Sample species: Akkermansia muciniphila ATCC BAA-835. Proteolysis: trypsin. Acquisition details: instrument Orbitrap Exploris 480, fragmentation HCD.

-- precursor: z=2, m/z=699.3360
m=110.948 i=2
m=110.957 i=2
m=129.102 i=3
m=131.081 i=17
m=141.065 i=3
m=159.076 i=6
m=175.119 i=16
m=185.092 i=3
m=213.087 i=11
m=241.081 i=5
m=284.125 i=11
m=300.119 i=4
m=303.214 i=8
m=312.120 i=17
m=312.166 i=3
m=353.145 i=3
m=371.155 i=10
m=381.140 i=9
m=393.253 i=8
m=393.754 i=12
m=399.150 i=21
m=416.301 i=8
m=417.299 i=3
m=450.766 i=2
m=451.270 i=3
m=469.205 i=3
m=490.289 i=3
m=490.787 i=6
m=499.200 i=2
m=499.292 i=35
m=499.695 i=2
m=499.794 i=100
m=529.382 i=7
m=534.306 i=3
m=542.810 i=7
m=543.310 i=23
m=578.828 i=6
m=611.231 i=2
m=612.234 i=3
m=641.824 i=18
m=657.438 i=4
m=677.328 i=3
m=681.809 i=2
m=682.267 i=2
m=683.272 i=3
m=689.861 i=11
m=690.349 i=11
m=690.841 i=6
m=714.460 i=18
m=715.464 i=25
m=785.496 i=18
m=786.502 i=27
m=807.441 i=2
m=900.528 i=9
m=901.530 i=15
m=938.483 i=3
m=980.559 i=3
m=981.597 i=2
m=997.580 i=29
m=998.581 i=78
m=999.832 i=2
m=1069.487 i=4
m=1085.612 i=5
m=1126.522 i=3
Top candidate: DRGMMLTTYPGR (probable, 90%)
Error: -1.2 ppm
Residues the ladder does not order: G3-M4, L6-Y9, P10-G11
Fragment ions: y1+ (175.119) | y3-NH3+ (312.166) | y11++ (641.824) | y6-NH3+ (677.328) | y7+ (807.441) | y8+ (938.483) | b9+ (1069.487) | y10+ (1126.522)